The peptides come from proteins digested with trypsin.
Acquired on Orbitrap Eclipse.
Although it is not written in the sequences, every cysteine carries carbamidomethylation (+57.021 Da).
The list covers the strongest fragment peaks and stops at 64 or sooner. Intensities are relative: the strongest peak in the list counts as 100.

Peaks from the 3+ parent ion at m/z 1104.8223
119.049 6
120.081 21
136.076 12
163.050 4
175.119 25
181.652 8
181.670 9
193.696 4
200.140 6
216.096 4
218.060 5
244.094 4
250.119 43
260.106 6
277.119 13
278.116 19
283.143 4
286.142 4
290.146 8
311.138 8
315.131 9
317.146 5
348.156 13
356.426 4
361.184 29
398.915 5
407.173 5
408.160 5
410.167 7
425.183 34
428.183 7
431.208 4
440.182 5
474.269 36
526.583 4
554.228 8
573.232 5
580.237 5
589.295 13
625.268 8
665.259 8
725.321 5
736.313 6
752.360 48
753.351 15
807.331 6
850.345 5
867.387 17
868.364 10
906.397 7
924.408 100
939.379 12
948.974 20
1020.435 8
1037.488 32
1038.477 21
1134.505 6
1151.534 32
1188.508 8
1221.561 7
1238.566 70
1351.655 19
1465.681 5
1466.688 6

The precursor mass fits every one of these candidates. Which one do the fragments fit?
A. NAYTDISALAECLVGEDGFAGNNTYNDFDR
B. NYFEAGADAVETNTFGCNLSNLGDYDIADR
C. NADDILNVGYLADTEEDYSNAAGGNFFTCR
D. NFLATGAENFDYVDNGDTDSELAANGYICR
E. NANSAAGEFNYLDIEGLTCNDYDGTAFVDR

The peptide is NYFEAGADAVETNTFGCNLSNLGDYDIADR (B). Series b and y, matched ions: 2 for A, 18 for B, 1 for C, 1 for D and 2 for E.

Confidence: confident
Peak assignments:
120.081: imm(F)
136.076: imm(Y)
175.119: y1+
216.096: TN internal
218.060: GC internal
244.094: GAD internal
250.119: a2+
260.106: b2-H2O+
277.119: FE internal
278.116: b2+
283.143: YF-CO internal
286.142: y5-H2O++
290.146: y2+
311.138: YF internal
315.131: AGAD internal
317.146: TNT internal
348.156: FEA internal
361.184: y3+
407.173: b3-H2O+
408.160: b3-NH3+
425.183: b3+
440.182: YFE internal
474.269: y4+
554.228: b4+
589.295: y5+
625.268: b5+
665.259: b6-NH3+
752.360: y6+
850.345: b8-H2O+
867.387: y7+
906.397: y8-H2O+
924.408: y8+
939.379: b9+
1020.435: b10-H2O+
1037.488: y9+
1134.505: y10-NH3+
1151.534: y10+
1238.566: y11+
1351.655: y12+
1465.681: y13+
1466.688: y13+ isotope